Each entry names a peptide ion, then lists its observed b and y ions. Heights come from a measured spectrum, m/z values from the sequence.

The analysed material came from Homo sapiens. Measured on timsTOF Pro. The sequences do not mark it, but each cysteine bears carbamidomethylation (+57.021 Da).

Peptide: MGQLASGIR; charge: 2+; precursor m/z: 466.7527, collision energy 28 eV
317.128=340 (b3),
345.224=399 (y3),
432.257=521 (y4),
501.249=386 (b5),
503.294=1000 (y5),
616.378=609 (y6),
744.436=437 (y7),
801.458=618 (y8)

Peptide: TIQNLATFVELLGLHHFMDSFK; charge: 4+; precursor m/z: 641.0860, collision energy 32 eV
381.213=626 (y3),
457.241=708 (b4),
496.240=503 (y4),
524.737=687 (y8++),
609.790=918 (y10++),
641.362=395 (b6),
666.332=735 (y11++),
722.874=1000 (y12++),
742.409=469 (b7),
774.349=463 (y6),
787.395=551 (y13++),
836.929=721 (y14++)

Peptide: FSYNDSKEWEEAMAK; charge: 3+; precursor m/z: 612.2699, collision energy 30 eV
420.228=589 (y4),
497.221=1000 (y8++),
549.270=545 (y5),
604.784=589 (y10++),
678.313=851 (y6),
714.273=321 (b6),
719.319=806 (y12++),
800.851=791 (y13++),
844.367=970 (y14++),
844.849=746 (b14++),
864.392=627 (y7),
971.411=485 (b8),
993.435=448 (y8),
1121.530=410 (y9),
1208.562=709 (y10),
1323.589=104 (y11)

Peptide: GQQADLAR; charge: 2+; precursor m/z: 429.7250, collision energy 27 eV
246.156=653 (y2),
359.240=389 (y3),
474.267=521 (y4),
545.304=1000 (y5),
673.363=707 (y6)

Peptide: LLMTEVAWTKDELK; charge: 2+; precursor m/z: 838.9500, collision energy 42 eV
260.197=460 (y2),
358.216=1000 (b3),
733.409=646 (y6),
919.488=682 (y7),
944.491=425 (b8),
990.525=531 (y8),
1089.594=805 (y9),
1173.634=549 (b10),
1417.703=319 (b12)

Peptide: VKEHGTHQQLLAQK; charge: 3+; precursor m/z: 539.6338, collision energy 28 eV
459.293=667 (y4),
494.272=667 (b4),
551.294=736 (b5),
572.377=527 (y5),
636.346=853 (b11++),
695.365=1000 (y12++),
759.413=961 (y13++),
828.494=287 (y7),
917.459=667 (b8)

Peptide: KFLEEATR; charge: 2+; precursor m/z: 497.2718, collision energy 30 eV
347.204=392 (y3),
476.246=353 (y4),
605.289=902 (y5),
718.373=1000 (y6),
718.377=715 (b6),
865.441=966 (y7)

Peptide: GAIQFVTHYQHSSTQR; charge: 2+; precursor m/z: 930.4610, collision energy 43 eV
242.150=491 (b3),
370.208=1000 (b4),
491.257=448 (y4),
578.289=709 (y5),
616.345=285 (b6),
715.348=509 (y6),
717.393=358 (b7),
843.407=636 (y7),
854.452=618 (b8),
1006.470=588 (y8),
1017.515=303 (b9),
1145.574=285 (b10),
1244.577=279 (y10),
1343.645=146 (y11),
1490.714=109 (y12)

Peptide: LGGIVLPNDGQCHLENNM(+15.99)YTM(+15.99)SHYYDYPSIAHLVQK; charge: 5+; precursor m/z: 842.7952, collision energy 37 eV
228.134=660 (b3),
312.695=60 (y5++),
341.218=927 (b4),
440.287=687 (b5),
487.324=400 (y4),
496.798=920 (y9++),
578.330=1000 (y10++),
624.383=333 (y5),
695.420=413 (y6),
808.504=720 (y7),
895.536=353 (y8),
984.470=453 (y16++),
992.589=447 (y9),
1433.742=626 (y12)

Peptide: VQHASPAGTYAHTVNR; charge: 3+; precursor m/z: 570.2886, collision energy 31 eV
313.672=507 (y5++),
365.193=322 (b3),
489.278=366 (y4),
509.757=566 (y9++),
523.262=332 (b5),
593.802=517 (y11++),
626.337=1000 (y5),
691.352=254 (b7),
741.366=893 (y14++),
849.421=132 (b9),
860.437=844 (y7),
961.485=458 (y8),
1012.485=102 (b10),
1083.522=361 (b11),
1089.544=307 (y10),
1273.628=683 (y12),
1344.666=98 (y13)

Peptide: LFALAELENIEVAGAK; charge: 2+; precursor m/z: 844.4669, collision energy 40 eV
261.160=570 (b2),
332.197=441 (b3),
346.208=1000 (y4),
445.277=441 (y5),
445.281=393 (b4),
645.361=328 (b6),
687.404=215 (y7),
758.445=365 (b7),
930.489=333 (y9),
1043.573=301 (y10),
1172.616=457 (y11),
1243.653=387 (y12),
1243.657=403 (b11),
1356.737=269 (y13)

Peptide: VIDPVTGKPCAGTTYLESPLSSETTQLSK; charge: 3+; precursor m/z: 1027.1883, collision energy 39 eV
234.145=535 (y2),
328.187=535 (b3),
475.287=500 (y4),
576.335=423 (y5),
595.817=726 (y11++),
598.311=380 (b12++),
625.356=458 (b6),
639.333=690 (y12++),
780.890=570 (b15++),
806.425=620 (y7),
810.472=352 (b8),
841.928=676 (y15++),
893.457=444 (y8),
901.953=1000 (b17++),
945.469=880 (b18++),
971.486=458 (y18++),
980.490=373 (y9),
1050.538=451 (b20++),
1094.054=521 (b21++),
1138.593=873 (b11),
1190.626=394 (y11),
1195.614=324 (b12),
1252.615=423 (b24++),
1277.658=345 (y12),
1278.629=704 (y24++),
1296.662=141 (b13),
1367.168=641 (b26++),
1406.701=458 (y13),
1434.203=85 (y27++)

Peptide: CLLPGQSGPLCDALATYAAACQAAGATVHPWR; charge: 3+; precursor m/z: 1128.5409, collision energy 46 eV
387.206=1000 (b3),
458.251=606 (y3),
595.310=672 (y4),
677.328=295 (y12++),
756.371=836 (b7),
783.883=812 (y15++),
915.939=812 (y17++),
923.485=533 (y8),
994.522=369 (y9),
1065.559=262 (y10),
1193.617=74 (y11),
1314.626=697 (y25++),
1482.708=434 (b14),
1499.208=754 (y29++)